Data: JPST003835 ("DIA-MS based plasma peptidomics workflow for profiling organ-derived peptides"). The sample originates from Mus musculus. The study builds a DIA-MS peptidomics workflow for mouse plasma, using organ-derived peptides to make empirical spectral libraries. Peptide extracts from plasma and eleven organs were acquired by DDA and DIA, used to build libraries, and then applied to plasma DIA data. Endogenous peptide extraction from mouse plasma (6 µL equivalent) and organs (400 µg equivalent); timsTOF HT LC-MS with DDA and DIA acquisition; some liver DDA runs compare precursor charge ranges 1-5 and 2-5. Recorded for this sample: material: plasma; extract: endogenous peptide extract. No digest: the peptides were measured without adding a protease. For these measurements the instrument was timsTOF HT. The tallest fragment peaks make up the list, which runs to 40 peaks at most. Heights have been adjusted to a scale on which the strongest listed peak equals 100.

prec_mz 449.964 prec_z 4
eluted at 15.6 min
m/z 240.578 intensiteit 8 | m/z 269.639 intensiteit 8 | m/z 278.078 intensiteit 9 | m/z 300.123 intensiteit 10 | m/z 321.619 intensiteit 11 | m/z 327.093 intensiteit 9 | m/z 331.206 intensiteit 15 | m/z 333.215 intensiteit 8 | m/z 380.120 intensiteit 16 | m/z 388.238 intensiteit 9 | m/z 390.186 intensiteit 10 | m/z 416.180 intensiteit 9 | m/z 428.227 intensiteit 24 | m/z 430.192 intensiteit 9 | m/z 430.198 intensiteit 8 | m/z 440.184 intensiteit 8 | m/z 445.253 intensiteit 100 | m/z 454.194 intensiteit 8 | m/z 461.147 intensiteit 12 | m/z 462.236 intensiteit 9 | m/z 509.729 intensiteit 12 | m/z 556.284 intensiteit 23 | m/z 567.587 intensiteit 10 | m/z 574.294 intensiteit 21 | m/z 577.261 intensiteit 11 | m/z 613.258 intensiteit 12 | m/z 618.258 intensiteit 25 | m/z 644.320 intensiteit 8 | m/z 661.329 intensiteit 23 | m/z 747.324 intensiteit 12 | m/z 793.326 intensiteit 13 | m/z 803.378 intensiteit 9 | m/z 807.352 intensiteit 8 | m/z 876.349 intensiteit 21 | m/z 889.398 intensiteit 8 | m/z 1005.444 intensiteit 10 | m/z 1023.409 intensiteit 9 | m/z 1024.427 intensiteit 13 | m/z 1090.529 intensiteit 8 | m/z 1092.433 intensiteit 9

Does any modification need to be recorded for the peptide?
No, there is none to report.

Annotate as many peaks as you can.
331.206 y3 +GVR, 388.238 y4 +G, 445.253 y5 +G, 574.294 y6 +E, 661.329 y7 +S, 747.324 b7, 876.349 b8 +E, 1023.409 b9 +F, 428.227 y5-NH3, 556.284 y6-H2O, 1090.529 y11-NH3, 300.123 b3-H2O, 430.192 internal-EDKG, 462.236 internal-KGEF

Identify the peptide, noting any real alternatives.
1. TDTEDKGEFLSEGGGVR, almost certain